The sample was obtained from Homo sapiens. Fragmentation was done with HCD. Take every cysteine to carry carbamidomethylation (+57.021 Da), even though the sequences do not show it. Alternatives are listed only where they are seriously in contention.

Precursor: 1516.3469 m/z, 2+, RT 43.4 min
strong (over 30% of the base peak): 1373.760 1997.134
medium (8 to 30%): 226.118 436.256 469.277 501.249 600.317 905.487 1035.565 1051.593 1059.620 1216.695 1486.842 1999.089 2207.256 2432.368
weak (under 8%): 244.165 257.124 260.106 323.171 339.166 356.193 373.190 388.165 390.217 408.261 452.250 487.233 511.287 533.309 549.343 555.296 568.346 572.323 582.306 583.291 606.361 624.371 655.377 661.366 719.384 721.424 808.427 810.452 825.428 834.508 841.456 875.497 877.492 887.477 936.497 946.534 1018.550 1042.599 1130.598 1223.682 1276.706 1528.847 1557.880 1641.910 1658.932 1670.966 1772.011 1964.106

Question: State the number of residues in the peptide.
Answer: The peptide has 27 residues.

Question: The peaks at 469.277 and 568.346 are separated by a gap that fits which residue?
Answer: For a gap of 99.069, the match is valine (V), with residue mass 99.068.

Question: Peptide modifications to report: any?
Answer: Negative.

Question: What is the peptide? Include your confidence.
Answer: LMQQVPQPIPQTLALPPQPLWSVPQPK
Chance of being right: 0.99

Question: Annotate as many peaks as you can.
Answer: 226.118 internal PQ; 244.165 y2; 257.124 internal QQ; 260.106 internal MQ; 323.171 internal PQP; 356.193 internal QQV; 373.190 b3; 388.165 internal MQQ; 436.256 internal PQPI; 452.250 y4-NH3; 469.277 y4; 487.233 internal MQQV; 501.249 b4; 511.287 internal PQTLA; 533.309 internal PQPIP; 568.346 y5; 572.323 a5; 582.306 b5-H2O; 583.291 b5-NH3; 600.317 b5; 624.371 internal PQTLAL; 655.377 y6; 661.366 internal PQPIPQ; 719.384 internal PPQPLW; 825.428 b7; 841.456 y7; 1035.565 b9; 1051.593 y9; 1216.695 y22 2+; 1276.706 y11; 1373.760 y12; 1486.842 y13; 1557.880 y14; 1641.910 b15-NH3; 1658.932 b15; 1670.966 y15; 1772.011 y16; 1997.134 y18; 2207.256 y20; 2432.368 y22

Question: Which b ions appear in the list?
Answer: b3, b4, b5, b7, b9 and b15.

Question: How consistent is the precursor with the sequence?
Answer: Calc. m/z 1516.3437, error +2.1 ppm.